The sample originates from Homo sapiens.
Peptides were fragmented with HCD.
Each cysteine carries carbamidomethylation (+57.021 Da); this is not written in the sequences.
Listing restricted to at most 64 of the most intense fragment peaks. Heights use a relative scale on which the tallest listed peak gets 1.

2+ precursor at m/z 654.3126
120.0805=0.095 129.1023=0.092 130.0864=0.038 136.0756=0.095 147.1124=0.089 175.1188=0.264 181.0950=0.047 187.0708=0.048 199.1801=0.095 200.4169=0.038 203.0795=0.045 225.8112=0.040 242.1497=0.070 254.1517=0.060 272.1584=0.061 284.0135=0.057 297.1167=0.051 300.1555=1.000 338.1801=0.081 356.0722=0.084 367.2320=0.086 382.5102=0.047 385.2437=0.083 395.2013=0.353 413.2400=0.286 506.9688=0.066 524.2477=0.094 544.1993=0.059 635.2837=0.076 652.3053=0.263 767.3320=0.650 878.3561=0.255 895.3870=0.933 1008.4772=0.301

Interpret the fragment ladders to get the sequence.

Charge 2+ and m/z 654.3126 put the neutral mass of the precursor at 1306.611 Da.

From a start of water plus a proton (19.018), the y ions read from the C-terminal end:
y1 175.1188: +156.1010 = R
y2 338.1801: +163.0613 = Y
y3 395.2013: +57.0212 = G
y4 524.2477: +129.0464 = E
y5 652.3053: +128.0576 = Q
y6 767.3320: +115.0267 = D
y7 895.3870: +128.0550 = Q
y8 1008.4772: +113.0902 = L/I
Intact peptide (MH+) less the final y ion: 299.14 = unidentified residues

b series, N-terminal end first, starting from the mass of a proton (1.007):
b 187.0708: +186.0635 = possibly W, or A + D, or E + G
b 300.1555: +113.0847 = L/I
b 413.2400: +113.0845 = L/I

Partial sequence: [186.0635 Da]LLQDQEGYR. Leu and Ile weigh the same, so both are written L.

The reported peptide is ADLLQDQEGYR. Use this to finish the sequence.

186.0635 Da is AD, whose residues add up to 186.064.
Total: 1306.615 Da calculated, 1306.611 Da from the precursor.

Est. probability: 99%
Assigned peaks: 136.0756 -> imm(Y) | 175.1188 -> y1 | 187.0708 -> b2 | 242.1497 -> internal LQ | 272.1584 -> a3 | 300.1555 -> b3 | 338.1801 -> y2 | 385.2437 -> a4 | 395.2013 -> y3 | 413.2400 -> b4 | 524.2477 -> y4 | 635.2837 -> y5-NH3 | 652.3053 -> y5 | 767.3320 -> y6 | 878.3561 -> y7-NH3 | 895.3870 -> y7 | 1008.4772 -> y8